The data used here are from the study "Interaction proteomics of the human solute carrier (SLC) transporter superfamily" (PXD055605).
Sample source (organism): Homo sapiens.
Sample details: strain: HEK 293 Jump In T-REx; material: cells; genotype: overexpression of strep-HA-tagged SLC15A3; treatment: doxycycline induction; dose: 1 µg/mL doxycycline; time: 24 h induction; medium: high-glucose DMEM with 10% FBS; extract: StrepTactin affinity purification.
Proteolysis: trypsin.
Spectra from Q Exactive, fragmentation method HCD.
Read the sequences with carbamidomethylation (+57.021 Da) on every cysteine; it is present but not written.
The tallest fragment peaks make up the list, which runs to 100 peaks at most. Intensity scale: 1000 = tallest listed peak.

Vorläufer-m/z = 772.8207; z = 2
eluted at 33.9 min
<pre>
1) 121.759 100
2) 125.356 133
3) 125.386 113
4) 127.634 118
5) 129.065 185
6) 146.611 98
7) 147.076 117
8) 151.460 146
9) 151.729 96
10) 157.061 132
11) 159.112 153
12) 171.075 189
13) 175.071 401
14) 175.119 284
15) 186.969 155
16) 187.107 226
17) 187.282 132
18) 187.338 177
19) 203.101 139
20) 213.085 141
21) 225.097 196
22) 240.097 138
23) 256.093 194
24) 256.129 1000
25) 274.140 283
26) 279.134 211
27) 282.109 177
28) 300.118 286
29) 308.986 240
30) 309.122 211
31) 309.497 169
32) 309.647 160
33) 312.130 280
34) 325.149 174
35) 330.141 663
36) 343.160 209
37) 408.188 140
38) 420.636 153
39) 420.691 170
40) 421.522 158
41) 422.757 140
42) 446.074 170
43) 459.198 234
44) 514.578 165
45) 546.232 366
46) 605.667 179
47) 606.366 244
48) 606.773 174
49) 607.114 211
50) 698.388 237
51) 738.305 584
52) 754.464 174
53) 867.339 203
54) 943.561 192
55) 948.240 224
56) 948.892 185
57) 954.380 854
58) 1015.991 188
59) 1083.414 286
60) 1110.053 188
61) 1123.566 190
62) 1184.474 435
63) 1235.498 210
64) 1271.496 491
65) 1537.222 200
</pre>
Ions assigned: 330.141 y_3 +HSS, 738.305 y_7, 867.339 y_8 +E, 954.380 y_9 +S, 1083.414 y_10 +E, 1184.474 y_11 +T, 1271.496 y_12 +S, 175.071 b_2 +SS, 274.140 b_3 +V, 312.130 y_3-18, 459.198 y_4-18, 546.232 y_5-18, 157.061 b_2-18, 256.129 b_3-18, 343.160 b_4-18, 147.076 a_2, 159.112 int SV-28, 187.107 int SV, 225.097 int HS
Sequences that fit:
#1 SSVSTESESSSFHSS (prob. 0.99)
Modified residues: none
Molecular formula: C61H93N17O30
Monoisotopic mass: 1543.6274 Da
Precursor mass error: -0.4 ppm
Share of listed intensity explained: 47%
Bond coverage: 8 of 14
Order not fixed by the main ion series: S9-F12, H13-S15